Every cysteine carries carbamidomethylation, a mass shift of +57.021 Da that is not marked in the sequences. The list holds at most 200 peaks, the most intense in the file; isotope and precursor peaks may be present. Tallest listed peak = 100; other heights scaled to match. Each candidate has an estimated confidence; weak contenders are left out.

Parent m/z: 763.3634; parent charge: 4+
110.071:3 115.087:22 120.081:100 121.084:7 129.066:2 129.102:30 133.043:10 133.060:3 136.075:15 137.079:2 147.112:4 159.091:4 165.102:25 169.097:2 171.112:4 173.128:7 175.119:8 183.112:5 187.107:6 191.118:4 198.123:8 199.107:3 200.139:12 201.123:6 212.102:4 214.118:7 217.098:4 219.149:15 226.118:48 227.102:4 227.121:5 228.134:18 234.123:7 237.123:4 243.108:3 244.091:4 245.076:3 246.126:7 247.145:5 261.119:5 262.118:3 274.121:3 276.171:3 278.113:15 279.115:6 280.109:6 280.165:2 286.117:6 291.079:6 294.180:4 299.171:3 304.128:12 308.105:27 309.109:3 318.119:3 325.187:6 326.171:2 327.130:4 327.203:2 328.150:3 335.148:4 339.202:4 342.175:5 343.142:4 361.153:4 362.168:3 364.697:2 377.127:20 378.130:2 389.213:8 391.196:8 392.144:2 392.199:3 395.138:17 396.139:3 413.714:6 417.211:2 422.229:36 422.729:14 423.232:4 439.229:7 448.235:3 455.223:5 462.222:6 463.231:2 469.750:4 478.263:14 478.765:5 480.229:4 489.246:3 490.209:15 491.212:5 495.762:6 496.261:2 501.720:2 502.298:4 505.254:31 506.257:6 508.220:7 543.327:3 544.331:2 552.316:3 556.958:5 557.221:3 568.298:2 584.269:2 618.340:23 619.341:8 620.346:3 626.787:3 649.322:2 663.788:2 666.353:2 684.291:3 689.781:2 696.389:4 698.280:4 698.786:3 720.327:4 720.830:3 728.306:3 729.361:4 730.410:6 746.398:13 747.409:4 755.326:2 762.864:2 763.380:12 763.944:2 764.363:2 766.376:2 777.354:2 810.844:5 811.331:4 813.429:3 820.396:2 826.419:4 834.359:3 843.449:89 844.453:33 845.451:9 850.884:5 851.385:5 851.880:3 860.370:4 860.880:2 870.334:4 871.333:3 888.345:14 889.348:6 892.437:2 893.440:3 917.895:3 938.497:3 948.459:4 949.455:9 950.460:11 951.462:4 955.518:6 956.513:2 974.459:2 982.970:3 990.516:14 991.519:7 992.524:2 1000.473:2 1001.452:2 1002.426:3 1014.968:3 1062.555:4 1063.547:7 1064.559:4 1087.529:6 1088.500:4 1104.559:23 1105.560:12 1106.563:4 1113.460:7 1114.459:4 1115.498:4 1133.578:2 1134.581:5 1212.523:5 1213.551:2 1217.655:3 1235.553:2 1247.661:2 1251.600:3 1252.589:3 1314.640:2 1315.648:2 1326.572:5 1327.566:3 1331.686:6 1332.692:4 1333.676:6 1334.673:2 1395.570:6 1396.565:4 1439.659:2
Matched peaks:
y1 +R: 175.119
y2 +C: 335.148
y3 +L: 448.235
y4 +G: 505.254
y5 +L: 618.340
y6 +Q: 746.398
y7 +P: 843.449
y7²⁺: 422.229
y8 +F: 990.516
y8²⁺: 495.762
y9 +N: 1104.559
y10 +I: 1217.655
y11 +N: 1331.686
y11²⁺: 666.353
b2 +FC: 308.105
b3 +S: 395.138
b4 +L: 508.220
b12: 1395.570
b12²⁺: 698.280
b14²⁺ +PQ: 810.844
b15²⁺ +V: 860.370
y2-NH3: 318.119
y6-NH3: 729.361
y7-NH3: 826.419
y7-NH3²⁺: 413.714
y9-NH3: 1087.529
b3-H2O: 377.127
b4-H2O: 490.209
b12-NH3²⁺: 689.781
a2: 280.109
a4: 480.229
internal LG: 171.112
internal SL-CO: 173.128
internal SL-H2O: 183.112
internal PQ-CO: 198.123
internal QV-CO: 200.139
internal SL: 201.123
internal PN: 212.102
internal VN: 214.118
internal PQ: 226.118
internal QV: 228.134
internal NF-CO: 234.123
internal LC-CO: 246.126
internal NF: 262.118
internal LC: 274.121
internal QLG: 299.171
internal LPN: 325.187
internal PND: 327.130
internal VNI: 327.203
internal PQL: 339.202
internal QVN: 342.175
internal CSL-H2O: 343.142
internal CSL: 361.153
internal PQVN: 439.229
internal PNDK: 455.223
internal NINF: 489.246
internal PQVNI: 552.316
internal PNDKE: 584.269
Imm-F: 120.081
Imm-C(cam): 133.043
Imm-F isotope: 121.084
internal PQ isotope: 227.121
b2 isotope: 309.109
b3-H2O isotope: 378.130
b3 isotope: 396.139
y7²⁺ isotope: 422.729
y7²⁺ 2nd isotope: 423.232
b4-H2O isotope: 491.212
y8²⁺ isotope: 496.261
y4 isotope: 506.257
y5 isotope: 619.341
y5 2nd isotope: 620.346
b12²⁺ isotope: 698.786
y6 isotope: 747.409
y7 isotope: 844.453
y7 2nd isotope: 845.451
y8 isotope: 991.519
y8 2nd isotope: 992.524
y9 isotope: 1105.560
y9 2nd isotope: 1106.563
y11 isotope: 1332.692
b12 isotope: 1396.565
Possible sequences:
  FCSLPNDKEGSCPQVNINFPQLGLCR | very strong
PTMs: only the fixed ones | Elemental formula: C130H204N38O41S3 | Calculated monoisotopic mass: 3049.4208 Da | Cleavages seen: 16 of 25 | Protein: WAP four-disulfide core domain protein 2 (WFDC2, Q14508) | Protein positions: 69-94 | Neutral mass: 3049.424 Da | Residues the ladder does not order: F1-C2, P5-C12, P13-Q14

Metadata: Taxonomy: Homo sapiens. Experimental condition: material: urine; clinical group: healthy; extract: protein fraction (ultrafiltration retentate, digested); fraction: fraction 6; method: LC-MS/MS, Q Exactive. Precursor fragmentation: HCD.